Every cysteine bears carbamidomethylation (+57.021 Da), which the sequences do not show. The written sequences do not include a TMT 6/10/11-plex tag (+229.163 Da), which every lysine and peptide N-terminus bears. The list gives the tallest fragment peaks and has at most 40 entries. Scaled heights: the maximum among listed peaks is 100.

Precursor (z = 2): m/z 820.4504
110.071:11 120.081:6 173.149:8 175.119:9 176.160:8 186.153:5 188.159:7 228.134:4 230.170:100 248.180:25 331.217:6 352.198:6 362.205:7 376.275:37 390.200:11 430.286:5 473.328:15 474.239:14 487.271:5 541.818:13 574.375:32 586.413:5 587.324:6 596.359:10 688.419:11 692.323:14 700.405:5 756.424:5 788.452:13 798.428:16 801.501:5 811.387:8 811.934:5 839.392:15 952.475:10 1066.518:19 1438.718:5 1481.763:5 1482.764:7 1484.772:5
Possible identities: {"CTSNFLNPTK": "99%"}
Modified residues: only the fixed ones
Elemental formula: C66[13C]8H120N16[15N]2O21S
Precursor error: +3.5 ppm
Backbone bonds with an ion: 6 of 9
Protein: Sortilin (Sort1, Q6PHU5)
Position in protein: 738-747
Observed mass: 1638.886 Da
Order not shown by the fragments: T2-N4, P8-T9
Explained peaks: 230.170 (whole tag); 376.275 (y1); 574.375 (y3); 1066.518 (b7); 839.392 (b5); 692.323 (b4); 688.419 (y4); 390.200 (b1); 952.475 (b6); 362.205 (a1); 120.081 (imm(F)); 811.934 (precursor-NH3 2+); 801.501 (y5)

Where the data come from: This one is from Mus musculus. Lysis in urea, Lys-C/trypsin digestion, TMT10plex labelling, pooled, basic pH reverse-phase fractionation into 18 fractions, nanoLC-MS/MS on Q Exactive Plus, data-dependent acquisition. The protein sample was treated with trypsin for digestion. The method of fragmentation was HCD.